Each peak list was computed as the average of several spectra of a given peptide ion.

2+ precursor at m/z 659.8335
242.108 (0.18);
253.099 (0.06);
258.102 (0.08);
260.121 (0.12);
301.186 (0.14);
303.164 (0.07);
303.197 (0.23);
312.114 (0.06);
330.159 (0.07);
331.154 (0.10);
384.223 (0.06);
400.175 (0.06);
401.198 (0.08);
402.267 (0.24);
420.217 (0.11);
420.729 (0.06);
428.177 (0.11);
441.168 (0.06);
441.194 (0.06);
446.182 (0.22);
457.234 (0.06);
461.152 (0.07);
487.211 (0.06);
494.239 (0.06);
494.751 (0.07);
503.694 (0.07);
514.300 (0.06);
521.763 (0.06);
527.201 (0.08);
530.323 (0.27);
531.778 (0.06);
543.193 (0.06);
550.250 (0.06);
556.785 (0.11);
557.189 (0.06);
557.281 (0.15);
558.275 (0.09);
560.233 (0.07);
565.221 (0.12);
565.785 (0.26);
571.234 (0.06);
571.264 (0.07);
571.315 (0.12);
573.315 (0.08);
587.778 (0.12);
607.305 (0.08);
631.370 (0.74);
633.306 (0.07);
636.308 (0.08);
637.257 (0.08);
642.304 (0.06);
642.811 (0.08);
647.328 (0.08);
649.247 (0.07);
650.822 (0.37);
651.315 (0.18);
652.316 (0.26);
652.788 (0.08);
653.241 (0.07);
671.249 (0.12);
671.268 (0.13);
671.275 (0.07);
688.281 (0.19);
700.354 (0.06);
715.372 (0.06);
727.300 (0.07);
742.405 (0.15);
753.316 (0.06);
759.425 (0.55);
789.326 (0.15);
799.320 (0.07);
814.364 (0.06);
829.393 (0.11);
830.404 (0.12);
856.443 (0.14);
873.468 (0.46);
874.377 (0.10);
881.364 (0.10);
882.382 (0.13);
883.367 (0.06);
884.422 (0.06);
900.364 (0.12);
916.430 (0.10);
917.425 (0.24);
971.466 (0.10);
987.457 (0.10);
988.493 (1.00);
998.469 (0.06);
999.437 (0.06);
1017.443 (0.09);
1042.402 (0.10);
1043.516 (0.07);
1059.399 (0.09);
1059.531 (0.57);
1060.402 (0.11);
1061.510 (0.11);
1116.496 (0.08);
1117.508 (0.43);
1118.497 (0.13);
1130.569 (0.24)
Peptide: STAADNQTQVGVK
Match confidence: firm, 99%
Other possibilities: none
Modified residues: none
Share of listed intensity explained: 54%
Bond coverage: 9 of 12
Ion assignments: 988.493 -> y9, 631.370 -> y6, 1059.531 -> y10, 759.425 -> y7, 873.468 -> y8, 650.822 -> precursor-H2O^2, 530.323 -> y5, 565.785 -> y11^2, 1130.569 -> y11, 402.267 -> y4, 303.197 -> y3, 446.182 -> b5, 688.281 -> b7, 651.315 -> precursor-NH3^2, 242.108 -> b3-H2O, 742.405 -> y7-NH3, 789.326 -> b8, 856.443 -> y8-NH3, 900.364 -> b9-NH3, 671.249 -> b7-NH3, 260.121 -> b3, 428.177 -> b5-H2O, 556.785 -> y11-H2O^2, 331.154 -> b4, 971.466 -> y9-NH3, 258.102 -> int. AAD, 607.305 -> y12-H2O^2, 303.164 -> a4, 494.751 -> y9^2, 384.223 -> int. QVGV, 543.193 -> b6-NH3, 457.234 -> int. QTQV

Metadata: In terms of species, the sample is from Zea mays. Fragmentation method: CID.